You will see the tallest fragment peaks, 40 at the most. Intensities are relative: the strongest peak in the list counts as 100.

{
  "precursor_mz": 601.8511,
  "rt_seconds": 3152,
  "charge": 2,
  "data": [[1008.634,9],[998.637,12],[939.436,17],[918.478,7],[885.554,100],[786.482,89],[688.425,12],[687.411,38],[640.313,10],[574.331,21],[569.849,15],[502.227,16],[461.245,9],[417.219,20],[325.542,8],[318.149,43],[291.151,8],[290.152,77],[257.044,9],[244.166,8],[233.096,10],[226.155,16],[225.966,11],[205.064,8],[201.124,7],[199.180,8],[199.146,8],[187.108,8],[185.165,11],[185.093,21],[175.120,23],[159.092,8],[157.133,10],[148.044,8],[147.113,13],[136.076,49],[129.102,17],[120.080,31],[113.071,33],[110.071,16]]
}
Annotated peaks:
y1 +R 175.12
y4 +QGT 461.25
y5 +L 574.33
y6 +L 687.41
y7 +V 786.48
y8 +V 885.55
y9 +L 998.64
b1 +[+57.0215]-M[+15.9949] 205.06
b2 +L 318.15
b3 +V 417.22
a2 290.15
p-CH4SO^2 569.85
internal VV 199.15
Candidates: {"[+57.0215]-M[+15.9949]LVVLLQGTR": "90%"}
Monoisotopic mass: 1201.6853 Da; Precursor mass error: +2.0 ppm; Matched intensity: 55%; Backbone bonds with an ion: 7 of 9; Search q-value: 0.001

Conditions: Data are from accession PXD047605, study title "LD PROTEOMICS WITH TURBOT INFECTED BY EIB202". The origin of the sample is Scophthalmus maximus. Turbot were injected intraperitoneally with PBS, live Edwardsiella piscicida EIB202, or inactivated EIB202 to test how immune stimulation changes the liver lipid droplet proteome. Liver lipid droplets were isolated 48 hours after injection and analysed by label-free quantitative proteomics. Sample details: material: liver lipid droplets; time: 48 hours post-injection; treatment: PBS injection (control). The proteins had been digested by trypsin. Fragment spectra were generated by HCD and measured on Q Exactive HF.